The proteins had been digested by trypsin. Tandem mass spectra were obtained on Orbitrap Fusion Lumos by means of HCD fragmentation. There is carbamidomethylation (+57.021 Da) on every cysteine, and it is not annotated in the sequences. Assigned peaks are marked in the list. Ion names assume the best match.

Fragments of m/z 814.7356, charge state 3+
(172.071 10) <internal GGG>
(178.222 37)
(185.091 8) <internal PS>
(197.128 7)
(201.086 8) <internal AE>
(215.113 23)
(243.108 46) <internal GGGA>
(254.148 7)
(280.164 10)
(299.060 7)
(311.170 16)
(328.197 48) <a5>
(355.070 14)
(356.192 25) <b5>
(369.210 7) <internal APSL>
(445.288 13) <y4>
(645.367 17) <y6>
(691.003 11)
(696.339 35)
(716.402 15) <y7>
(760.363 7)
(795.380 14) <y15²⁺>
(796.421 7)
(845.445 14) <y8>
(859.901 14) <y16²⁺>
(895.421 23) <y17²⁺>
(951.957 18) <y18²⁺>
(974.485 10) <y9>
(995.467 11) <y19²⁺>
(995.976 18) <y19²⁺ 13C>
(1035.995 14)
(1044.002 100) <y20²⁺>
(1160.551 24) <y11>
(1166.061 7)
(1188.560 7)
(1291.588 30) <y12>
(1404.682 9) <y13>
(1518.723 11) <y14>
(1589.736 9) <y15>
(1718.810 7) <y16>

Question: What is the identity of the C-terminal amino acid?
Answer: Arginine (R).

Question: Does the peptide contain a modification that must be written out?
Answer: No.

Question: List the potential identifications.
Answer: LGGGAPSLAEANLMDAEEAAEKAAR 99%

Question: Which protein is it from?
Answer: Acyltransferase family protein (MSMEG_6409, A0R634), residues 222 to 246.

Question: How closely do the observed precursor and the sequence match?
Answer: Theory gives m/z 814.7358; the error is then -0.3 ppm.